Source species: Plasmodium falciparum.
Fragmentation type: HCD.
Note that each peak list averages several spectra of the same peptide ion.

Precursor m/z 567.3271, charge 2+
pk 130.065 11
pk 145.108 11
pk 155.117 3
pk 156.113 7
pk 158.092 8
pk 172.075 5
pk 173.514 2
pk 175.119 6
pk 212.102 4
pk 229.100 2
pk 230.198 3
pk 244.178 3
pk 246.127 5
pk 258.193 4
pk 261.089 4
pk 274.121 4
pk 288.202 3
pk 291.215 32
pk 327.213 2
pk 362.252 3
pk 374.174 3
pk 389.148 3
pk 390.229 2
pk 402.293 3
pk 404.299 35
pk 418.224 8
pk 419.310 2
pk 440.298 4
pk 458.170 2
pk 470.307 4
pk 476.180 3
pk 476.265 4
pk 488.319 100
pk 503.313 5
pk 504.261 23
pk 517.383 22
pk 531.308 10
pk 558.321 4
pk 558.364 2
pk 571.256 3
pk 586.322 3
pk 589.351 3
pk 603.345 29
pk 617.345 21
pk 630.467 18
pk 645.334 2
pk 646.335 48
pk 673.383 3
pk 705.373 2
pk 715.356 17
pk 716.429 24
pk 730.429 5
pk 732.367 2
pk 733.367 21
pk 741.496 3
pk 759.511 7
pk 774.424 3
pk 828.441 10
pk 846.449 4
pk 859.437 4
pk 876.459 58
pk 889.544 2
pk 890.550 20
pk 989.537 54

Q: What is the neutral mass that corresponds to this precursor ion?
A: M = (m/z − 1.00728) × 2 = 1132.640 Da.

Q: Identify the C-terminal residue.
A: The residue is arginine (R).

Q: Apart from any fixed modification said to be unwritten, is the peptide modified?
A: Yes. Modification(s): an iTRAQ 4-plex tag on the N-terminus and carbamidomethylation on C2.

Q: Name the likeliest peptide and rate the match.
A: [+144.1021]-LC[+57.0215]LDSILR [99%]

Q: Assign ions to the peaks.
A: y4 at 488.319, y7 at 876.459, b4 at 646.335, y5 at 603.345, y6 at 716.429, b5 at 733.367, b5-H2O at 715.356, intact tag at 145.108, b6-H2O at 828.441, b3 at 531.308, b2 at 418.224, y1-NH3 at 158.092, y1 at 175.119, a3 at 503.313, int(C[+57.0215]L-CO) at 246.127, precursor-H2O^2 at 558.321, int(C[+57.0215]L) at 274.121, y7-NH3 at 859.437, b6 at 846.449, b1 at 258.193, y4-H2O at 470.307, int(C[+57.0215]LD) at 389.148, y2 at 288.202, y5-NH3 at 586.322, a1 at 230.198, int(C[+57.0215]LDS) at 476.180, a2 at 390.229, a5 at 705.373

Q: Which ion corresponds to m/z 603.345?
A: m/z: 603.345 | Ion: y5 | Description: the last 5 residues (DSILR), charge 1+

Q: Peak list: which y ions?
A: y1, y2, y4, y5, y6 and y7.

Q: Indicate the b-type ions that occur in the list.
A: b1, b2, b3, b4, b5 and b6.